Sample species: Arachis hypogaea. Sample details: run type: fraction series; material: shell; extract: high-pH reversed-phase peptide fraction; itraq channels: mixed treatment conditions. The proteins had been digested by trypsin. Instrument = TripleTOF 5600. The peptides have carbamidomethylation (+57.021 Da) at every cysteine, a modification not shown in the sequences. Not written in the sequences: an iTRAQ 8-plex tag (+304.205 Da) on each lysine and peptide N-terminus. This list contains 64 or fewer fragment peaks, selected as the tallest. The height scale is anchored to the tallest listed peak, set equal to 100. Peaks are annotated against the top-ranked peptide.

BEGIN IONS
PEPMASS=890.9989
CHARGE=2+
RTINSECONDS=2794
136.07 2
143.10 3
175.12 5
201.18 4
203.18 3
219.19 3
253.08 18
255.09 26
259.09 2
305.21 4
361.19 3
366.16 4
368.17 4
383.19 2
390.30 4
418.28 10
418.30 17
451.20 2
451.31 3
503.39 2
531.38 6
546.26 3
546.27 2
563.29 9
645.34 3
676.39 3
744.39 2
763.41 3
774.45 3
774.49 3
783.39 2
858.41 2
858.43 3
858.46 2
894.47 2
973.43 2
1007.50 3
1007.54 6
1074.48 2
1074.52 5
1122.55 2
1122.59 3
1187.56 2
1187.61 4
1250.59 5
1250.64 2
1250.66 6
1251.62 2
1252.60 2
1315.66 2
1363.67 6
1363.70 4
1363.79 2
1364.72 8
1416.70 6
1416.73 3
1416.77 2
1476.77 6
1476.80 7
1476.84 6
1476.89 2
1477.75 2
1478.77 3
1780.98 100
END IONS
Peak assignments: 175.12 -> y(1) | 563.29 -> y(5) | 676.39 -> y(6) | 763.41 -> y(7) | 1007.54 -> y(9) | 1122.55 -> y(10) | 1250.64 -> y(12) | 1363.70 -> y(13) | 418.30 -> b(1) | 531.38 -> b(2) | 546.27 -> y(5)-NH3 | 390.30 -> a(1) | 503.39 -> a(2) | 1780.98 -> prec | 136.07 -> immonium Y
Sequence: LLGADLMSIPGAYR
Probability: 99%
Mods: only the fixed ones
Formula: C73[13C]7H133N20[15N]O22S
Precursor error: -1.5 ppm
Share of listed intensity explained: 45%
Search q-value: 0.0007
Protein match: Synaptotagmin (Ahy_A03g016421, A0A445E374)
Location: 211-224
Taxon: Arachis hypogaea